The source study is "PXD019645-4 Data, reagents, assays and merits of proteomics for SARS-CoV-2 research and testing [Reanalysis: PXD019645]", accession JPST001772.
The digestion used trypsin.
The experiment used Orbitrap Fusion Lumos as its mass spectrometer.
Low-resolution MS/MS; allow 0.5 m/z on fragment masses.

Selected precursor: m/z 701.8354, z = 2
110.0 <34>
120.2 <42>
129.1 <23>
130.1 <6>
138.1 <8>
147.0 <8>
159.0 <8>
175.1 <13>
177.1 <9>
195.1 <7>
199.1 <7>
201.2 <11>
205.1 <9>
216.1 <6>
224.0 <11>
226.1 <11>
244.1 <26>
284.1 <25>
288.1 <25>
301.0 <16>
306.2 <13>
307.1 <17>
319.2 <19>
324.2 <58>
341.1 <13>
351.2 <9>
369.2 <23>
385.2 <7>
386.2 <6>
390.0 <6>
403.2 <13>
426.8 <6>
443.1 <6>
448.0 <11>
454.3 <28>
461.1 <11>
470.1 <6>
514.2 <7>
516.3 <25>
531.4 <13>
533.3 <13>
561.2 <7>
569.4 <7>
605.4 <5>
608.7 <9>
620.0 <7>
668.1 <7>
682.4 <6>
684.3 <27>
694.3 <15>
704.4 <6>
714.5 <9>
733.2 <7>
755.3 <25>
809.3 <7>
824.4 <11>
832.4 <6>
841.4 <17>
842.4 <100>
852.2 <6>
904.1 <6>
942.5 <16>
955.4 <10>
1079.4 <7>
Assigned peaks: 147.0 [y(1) +K], 284.1 [y(2) +H], 341.1 [y(3) +G], 454.3 [y(4) +L], 569.4 [y(5) +D], 684.3 [y(6) +D], 755.3 [y(7) +A], 842.4 [y(8) +S], 955.4 [y(9) +L], 205.1 [b(2) +FG], 319.2 [b(3) +N], 561.2 [b(5) +EL], 129.1 [y(1)-H2O], 324.2 [y(3)-NH3], 824.4 [y(8)-H2O], 301.0 [b(3)-H2O], 177.1 [a(2)], 533.3 [a(5)], 110.0 [Imm-H]
Putative peptide: FGNELSADDLGHK
How sure: near certain
Mods: none
Precursor mass error: +2.7 ppm
Intensity explained: 47%
Cleavages seen: 11 of 12
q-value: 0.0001
Order not shown by the fragments: F1-G2